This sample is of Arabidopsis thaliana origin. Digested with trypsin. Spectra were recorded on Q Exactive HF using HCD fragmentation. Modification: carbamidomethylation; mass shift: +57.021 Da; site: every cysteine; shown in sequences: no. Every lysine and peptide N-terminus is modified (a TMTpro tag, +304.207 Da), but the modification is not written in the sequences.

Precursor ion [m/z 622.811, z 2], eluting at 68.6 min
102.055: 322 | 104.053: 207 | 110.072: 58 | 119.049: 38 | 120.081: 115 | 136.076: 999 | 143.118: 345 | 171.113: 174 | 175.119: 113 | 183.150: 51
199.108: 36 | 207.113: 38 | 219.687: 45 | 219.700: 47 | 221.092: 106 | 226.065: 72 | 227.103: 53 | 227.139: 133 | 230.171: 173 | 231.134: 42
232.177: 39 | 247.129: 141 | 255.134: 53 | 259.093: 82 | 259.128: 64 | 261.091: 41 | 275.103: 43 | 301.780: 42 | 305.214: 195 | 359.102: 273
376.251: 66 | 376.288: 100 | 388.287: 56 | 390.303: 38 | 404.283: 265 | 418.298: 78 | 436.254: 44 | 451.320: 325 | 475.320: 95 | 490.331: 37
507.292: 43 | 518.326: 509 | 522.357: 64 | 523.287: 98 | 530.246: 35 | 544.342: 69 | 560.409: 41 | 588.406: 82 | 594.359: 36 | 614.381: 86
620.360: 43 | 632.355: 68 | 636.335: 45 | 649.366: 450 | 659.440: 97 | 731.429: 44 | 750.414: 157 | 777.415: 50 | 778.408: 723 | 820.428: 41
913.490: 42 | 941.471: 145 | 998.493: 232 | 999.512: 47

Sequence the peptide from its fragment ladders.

Charge 2+ and m/z 622.811 put the neutral mass of the precursor at 1243.607 Da.

b series from the N-terminal end, starting value H+ (1.007):
b1 404.283: +403.276 = V with the terminal +304.21
b2 518.326: +114.043 = N
b3 649.366: +131.040 = M
b4 778.408: +129.042 = E
b5 941.471: +163.063 = Y
b6 998.493: +57.022 = G
Going from the last b ion to the whole peptide (MH+ minus water): 228.11 = a gap that could be D + L/I, or E + V, or M + P

Together the steps give VNMEYG{228.11}, with each open stretch written as its mass.

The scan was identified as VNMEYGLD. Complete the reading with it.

The gap of 228.11 is LD, calculated 228.111.
Calculated mass 1243.608 Da; observed 1243.607 Da.

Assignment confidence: 0.98
Marked peaks: E immonium at 102.055, M immonium at 104.053, Y immonium at 136.076, int. GL-CO at 143.118, int. GL at 171.113, int. YG at 221.092, y2 at 247.129, int. ME at 261.091, whole tag at 305.214, a1 at 376.288, b1 at 404.283, a2 at 490.331, b2 at 518.326, b3 at 649.366, a4 at 750.414, b4 at 778.408, b5 at 941.471, b6 at 998.493